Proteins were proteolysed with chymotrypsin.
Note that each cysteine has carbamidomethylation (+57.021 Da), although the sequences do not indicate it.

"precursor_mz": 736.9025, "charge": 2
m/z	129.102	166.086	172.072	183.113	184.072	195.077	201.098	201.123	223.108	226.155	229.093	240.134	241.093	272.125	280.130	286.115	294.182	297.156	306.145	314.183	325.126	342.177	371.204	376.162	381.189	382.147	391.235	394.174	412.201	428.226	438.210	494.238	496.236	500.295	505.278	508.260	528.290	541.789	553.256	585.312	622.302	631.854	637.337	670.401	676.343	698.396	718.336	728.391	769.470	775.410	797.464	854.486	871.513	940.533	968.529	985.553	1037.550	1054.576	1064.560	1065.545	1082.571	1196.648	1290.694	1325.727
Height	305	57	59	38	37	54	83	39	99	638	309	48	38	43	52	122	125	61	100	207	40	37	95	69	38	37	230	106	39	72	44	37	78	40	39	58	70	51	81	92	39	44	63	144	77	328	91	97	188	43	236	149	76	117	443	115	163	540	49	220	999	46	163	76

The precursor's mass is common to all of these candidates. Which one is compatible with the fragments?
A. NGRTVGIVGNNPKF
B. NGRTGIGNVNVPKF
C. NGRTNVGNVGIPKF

Candidate A, NGRTVGIVGNNPKF. Count of matched b and y ions: 15 for A, 6 for B and 6 for C.

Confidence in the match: 99%
Interpreted peaks: y(1) at 166.086; y(2) at 294.182; y(3) at 391.235; y(4) at 505.278; y(6) at 676.343; y(7) at 775.410; b(2) at 172.072; b(5) at 528.290; b(6) at 585.312; b(7) at 698.396; b(8) at 797.464; b(9) at 854.486; b(10) at 968.529; b(11) at 1082.571; b(11)(2+) at 541.789; b(11)-H2O at 1064.560; b(11)-NH3 at 1065.545; b(13)-NH3 at 1290.694; a(5) at 500.295; a(7) at 670.401; a(8) at 769.470; a(10) at 940.533; a(11) at 1054.576; p-NH3(2+) at 728.391; internal TV-H2O at 183.113; internal NN-CO at 201.098; internal TV at 201.123; internal PK at 226.155; internal NN at 229.093; internal GNN at 286.115